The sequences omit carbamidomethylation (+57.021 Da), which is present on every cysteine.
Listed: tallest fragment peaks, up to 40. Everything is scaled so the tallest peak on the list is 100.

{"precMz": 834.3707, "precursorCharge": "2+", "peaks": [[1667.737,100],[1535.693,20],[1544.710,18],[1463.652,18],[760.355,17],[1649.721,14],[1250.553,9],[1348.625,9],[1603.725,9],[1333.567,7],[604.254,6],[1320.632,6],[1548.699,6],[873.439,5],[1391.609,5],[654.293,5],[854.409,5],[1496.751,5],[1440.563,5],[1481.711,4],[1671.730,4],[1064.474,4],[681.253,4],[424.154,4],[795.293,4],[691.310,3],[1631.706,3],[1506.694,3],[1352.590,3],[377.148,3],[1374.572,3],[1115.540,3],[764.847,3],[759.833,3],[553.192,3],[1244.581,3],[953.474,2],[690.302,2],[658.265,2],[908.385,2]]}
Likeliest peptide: FEM(+15.99)EQNLRQGVDAD
Est. probability: 0.99
Not ruled out: n/a
Modified residues: oxidation on M3; Molecular formula: C68H106N20O27S; Precursor mass error: +0.7 ppm; Intensity explained: 57%; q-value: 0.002; Protein match: Keratin, type I cytoskeletal 9 (KRT9, P35527); Location: 243-256; Protein's organism: Homo sapiens; Precursor neutral mass: 1666.727 Da; Termini: one end was not made by the enzyme; Order taken from the database: F1-E2, Q9-V11, A13-D14
Peak labels: {"604.254": "y6", "760.355": "y7 +R", "873.439": "y8 +L", "1115.540": "y10 +QN", "1244.581": "y11 +E", "1391.609": "y12 +M(+15.99)", "424.154": "b3 +FEM(+15.99)", "553.192": "b4 +E", "681.253": "b5 +Q", "795.293": "b6 +N", "908.385": "b7 +L", "1064.474": "b8 +R", "1348.625": "b11 +QGV", "1463.652": "b12 +D", "1320.632": "a11", "1667.737": "prec"}

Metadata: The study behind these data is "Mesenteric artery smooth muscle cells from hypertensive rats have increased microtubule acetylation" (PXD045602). In terms of species, the sample is from Rattus norvegicus. Proteolytic enzyme: trypsin. Tandem mass spectra were obtained on timsTOF Pro. Fragment m/z values are singly charged equivalents where a charge could be assigned, and as recorded otherwise.